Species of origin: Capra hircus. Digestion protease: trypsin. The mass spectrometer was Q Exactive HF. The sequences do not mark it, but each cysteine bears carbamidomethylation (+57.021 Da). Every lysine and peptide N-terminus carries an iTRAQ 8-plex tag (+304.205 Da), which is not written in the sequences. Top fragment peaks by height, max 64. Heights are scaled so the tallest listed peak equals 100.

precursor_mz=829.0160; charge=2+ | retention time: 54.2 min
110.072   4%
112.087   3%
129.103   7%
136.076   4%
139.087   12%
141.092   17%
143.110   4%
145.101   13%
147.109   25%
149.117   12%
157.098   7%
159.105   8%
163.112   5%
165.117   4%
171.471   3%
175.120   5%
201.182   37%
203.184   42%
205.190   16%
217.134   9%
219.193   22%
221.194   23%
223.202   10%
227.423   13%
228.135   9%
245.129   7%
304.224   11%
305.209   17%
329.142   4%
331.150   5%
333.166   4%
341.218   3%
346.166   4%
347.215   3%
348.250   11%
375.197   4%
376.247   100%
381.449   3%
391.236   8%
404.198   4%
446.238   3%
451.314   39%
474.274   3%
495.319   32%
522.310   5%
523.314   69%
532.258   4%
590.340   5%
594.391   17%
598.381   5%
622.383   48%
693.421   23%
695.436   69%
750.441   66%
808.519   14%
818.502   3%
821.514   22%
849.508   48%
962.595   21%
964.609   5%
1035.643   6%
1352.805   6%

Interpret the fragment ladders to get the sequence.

With a charge of 2+, the precursor at m/z 829.0160 amounts to 1656.017 Da as a neutral molecule.

The y-ion series, read from the C-terminus, with a start of 19.018 (water plus a proton):
y1 451.314: +432.296 = K(+304.21)
y2 598.381: +147.067 = F
y3 695.436: +97.055 = P
y4 808.519: +113.083 = L/I
y? 964.609: +156.090 = a gap (could be R, or G + V, in either order)
y? 1035.643: +71.034 = A
MH+ minus the last y ion: 621.38 = residues not identified by this step

From the N-terminus, the b series, with one proton (1.007) as its origin:
b1 376.247: +375.240 = A with the terminal +304.21
b2 523.314: +147.067 = F
b3 622.383: +99.069 = V
b4 693.421: +71.038 = A
b5 750.441: +57.020 = G
b6 849.508: +99.067 = V
b7 962.595: +113.087 = L/I
From the final b ion to the full peptide (MH+, water subtracted): 676.42 = residues not identified by this step

The peptide that matches is AFVAGVLPFK, with a calculated mass of 1656.022 Da. Note that the steps do not separate L from I.

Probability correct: 99%
Peak assignments: 129.10 is int GV-CO, 157.10 is int GV, 217.13 is int PF-CO, 228.14 is int VAG, 245.13 is int PF, 305.21 is intact tag, 341.22 is int AGVL, 348.25 is a1, 376.25 is b1, 451.31 is y1, 495.32 is a2, 523.31 is b2, 594.39 is a3, 598.38 is y2, 622.38 is b3, 693.42 is b4, 695.44 is y3, 750.44 is b5, 808.52 is y4, 821.51 is a6, 849.51 is b6, 962.60 is b7, 964.61 is y6, 1035.64 is y7